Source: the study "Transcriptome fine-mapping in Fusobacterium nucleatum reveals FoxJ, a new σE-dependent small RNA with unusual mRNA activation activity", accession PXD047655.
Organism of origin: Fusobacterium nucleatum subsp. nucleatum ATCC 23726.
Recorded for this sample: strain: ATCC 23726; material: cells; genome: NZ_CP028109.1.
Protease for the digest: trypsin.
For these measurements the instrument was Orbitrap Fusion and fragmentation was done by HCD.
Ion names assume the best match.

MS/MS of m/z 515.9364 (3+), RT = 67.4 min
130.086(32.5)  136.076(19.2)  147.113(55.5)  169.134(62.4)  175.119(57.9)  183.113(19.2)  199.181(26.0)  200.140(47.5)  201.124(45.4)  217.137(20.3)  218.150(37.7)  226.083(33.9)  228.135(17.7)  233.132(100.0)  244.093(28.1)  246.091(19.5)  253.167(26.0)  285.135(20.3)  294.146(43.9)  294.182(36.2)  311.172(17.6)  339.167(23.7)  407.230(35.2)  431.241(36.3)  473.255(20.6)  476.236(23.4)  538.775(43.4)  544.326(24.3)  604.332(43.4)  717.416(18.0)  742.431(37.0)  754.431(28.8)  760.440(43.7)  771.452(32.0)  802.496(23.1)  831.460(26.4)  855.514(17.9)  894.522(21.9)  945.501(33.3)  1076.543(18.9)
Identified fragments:
- y1-NH3, 130.09
- y1, 147.11
- y2-H2O, 200.14
- y2-NH3, 201.12
- y2, 218.15
- b2-H2O, 226.08
- b2, 244.09
- b3-H2O, 339.17
- y7-H2O^2, 407.23
- y8^2, 473.26
- y4, 476.24
- y9^2, 538.78
- y5, 604.33
- y6, 717.42
- y7, 831.46
- y8, 945.50
- y9, 1076.54
Hits:
1) ENLIMNNIKEEAK (confident)
Molecular formula: C65H112N18O23S | Monoisotopic mass: 1544.7868 Da | Matched intensity: 43% | Protein: Bifunctional glycosyltransferase/methyltransferase (trmB, Q8R6G8) | Protein positions: 403-415 | Measured neutral mass: 1544.787 Da | Order not fixed by the main ion series: E1-N2